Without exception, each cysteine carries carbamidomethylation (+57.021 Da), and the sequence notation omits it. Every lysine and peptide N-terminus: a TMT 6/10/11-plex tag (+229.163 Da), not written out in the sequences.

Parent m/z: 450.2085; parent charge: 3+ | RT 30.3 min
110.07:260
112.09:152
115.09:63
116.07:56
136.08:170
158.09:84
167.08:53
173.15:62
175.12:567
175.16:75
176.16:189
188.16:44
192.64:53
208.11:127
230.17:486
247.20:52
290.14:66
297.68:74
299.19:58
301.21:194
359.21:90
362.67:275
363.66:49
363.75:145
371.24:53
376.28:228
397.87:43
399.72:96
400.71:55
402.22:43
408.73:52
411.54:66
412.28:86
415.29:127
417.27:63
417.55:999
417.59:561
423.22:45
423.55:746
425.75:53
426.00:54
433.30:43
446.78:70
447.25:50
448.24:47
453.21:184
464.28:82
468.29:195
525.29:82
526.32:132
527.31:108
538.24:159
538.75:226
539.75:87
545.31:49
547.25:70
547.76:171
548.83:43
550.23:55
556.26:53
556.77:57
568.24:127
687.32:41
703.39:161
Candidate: S(ph)IDRDYDR
Estimated probability: 0.99
PTMs: phosphorylation on S1 | Formula: C50[13C]4H87N15[15N]O22P | Calculated mass: 1347.6023 Da | Matched intensity: 38% | Backbone bonds with an ion: 5 of 7 | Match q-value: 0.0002 | Species: Mus musculus | Order not shown by the fragments: S1-D3
Interpreted peaks: 417.55 [precursor-H3PO4^3+]; 175.12 [y1]; 230.17 [tag ion]; 362.67 [y5^2+]; 453.21 [y3]; 136.08 [Imm-Y]; 112.09 [Imm-R-NH3]; 568.24 [y4]; 527.31 [b3-H3PO4]; 399.72 [b5-H3PO4^2+]; 412.28 [b2-H3PO4]; 158.09 [y1-NH3]; 290.14 [y2]; 550.23 [y4-H2O]

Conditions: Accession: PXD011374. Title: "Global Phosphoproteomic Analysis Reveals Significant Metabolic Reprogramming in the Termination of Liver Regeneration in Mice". Material from Mus musculus was analysed. Conditions of this sample: material: liver; extract: phosphopeptides (IMAC enrichment). Proteins were subjected to digestion with trypsin. Spectra were recorded on Q Exactive Plus using HCD fragmentation.